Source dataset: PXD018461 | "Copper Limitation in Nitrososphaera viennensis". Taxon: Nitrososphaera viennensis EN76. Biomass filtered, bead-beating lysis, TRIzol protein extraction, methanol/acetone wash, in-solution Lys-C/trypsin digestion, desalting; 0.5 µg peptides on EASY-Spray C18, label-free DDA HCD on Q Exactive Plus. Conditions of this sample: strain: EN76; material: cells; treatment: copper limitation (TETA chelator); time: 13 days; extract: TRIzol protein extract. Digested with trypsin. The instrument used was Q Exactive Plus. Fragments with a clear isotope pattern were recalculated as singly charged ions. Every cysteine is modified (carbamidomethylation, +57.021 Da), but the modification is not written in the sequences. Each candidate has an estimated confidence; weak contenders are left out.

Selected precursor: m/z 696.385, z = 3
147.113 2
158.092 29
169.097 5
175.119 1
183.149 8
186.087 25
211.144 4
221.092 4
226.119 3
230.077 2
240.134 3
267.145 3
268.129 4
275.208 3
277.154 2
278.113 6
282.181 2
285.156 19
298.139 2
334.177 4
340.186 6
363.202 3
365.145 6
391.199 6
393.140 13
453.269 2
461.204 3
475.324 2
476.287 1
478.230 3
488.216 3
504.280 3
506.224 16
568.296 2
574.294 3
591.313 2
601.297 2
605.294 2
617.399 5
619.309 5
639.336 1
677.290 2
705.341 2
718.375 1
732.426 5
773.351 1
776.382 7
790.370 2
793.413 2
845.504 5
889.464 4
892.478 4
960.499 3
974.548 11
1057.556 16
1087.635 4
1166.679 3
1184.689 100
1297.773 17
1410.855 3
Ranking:
  NAVDGGYLLPIEIDAATVKK	99%
Source protein: 3-isopropylmalate dehydratase small subunit (leuD2, A0A060HL52); Species: Nitrososphaera viennensis; Precursor neutral mass: 2086.133 Da
Annotated peaks: y1+ (147.113), a2+ (158.092), internal LP-CO (183.149), b2+ (186.087), internal LP (211.144), internal GY (221.092), internal DGG (230.077), b3-H2O+ (267.145), b3-NH3+ (268.129), y2+ (275.208), internal YL (277.154), internal GGY (278.113), b3+ (285.156), internal GYL (334.177), internal PIE (340.186), internal GGYL (391.199), internal DGGY (393.140), internal LPIE (453.269), y4+ (475.324), internal PIEID (568.296), y6+ (617.399), internal PIEIDA (639.336), b7+ (677.290), y7+ (732.426), b8-NH3+ (773.351), b8+ (790.370), y8+ (845.504), y9+ (974.548), y10+ (1087.635), y11-H2O+ (1166.679), y11+ (1184.689), y12+ (1297.773), y13+ (1410.855)